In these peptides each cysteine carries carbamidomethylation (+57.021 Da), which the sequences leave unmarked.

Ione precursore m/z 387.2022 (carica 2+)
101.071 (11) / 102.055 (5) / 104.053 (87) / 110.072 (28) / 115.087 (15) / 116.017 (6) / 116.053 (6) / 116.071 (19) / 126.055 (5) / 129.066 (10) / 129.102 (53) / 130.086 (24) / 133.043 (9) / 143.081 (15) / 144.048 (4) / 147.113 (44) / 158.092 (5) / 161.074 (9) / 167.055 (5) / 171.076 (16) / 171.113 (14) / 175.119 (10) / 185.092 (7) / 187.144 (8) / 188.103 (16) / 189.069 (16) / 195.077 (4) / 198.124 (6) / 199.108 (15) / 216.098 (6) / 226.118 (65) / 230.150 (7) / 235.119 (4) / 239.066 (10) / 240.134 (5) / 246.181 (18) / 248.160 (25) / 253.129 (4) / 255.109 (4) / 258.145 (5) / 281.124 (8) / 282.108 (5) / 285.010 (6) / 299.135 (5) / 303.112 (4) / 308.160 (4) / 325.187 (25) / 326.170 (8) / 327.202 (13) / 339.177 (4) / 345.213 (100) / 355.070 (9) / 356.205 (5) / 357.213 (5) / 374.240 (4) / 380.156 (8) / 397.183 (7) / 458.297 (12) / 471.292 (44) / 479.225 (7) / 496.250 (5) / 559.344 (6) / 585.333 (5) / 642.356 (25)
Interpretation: MGNPQVK
Match confidence: 0.99
Chemical formula: C32H56N10O10S; Theoretical neutral mass: 772.3902 Da; Bond coverage: 6 of 6; Neutral mass: 772.390 Da; Order not shown by the fragments: none
Ion assignments:
147.113 → y1
246.181 → y2
374.240 → y3
471.292 → y4
585.333 → y5
642.356 → y6
189.069 → b2
303.112 → b3
129.102 → y1-H2O
130.086 → y1-NH3
357.213 → y3-NH3
161.074 → a2
325.187 → PQV internal
397.183 → GNPQ internal
101.071 → immonium Q
104.053 → immonium M

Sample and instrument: The sample derives from Rattus norvegicus. Conditions of this sample: method: nanoLC-MS/MS, data-dependent acquisition, label-free. Digested with trypsin.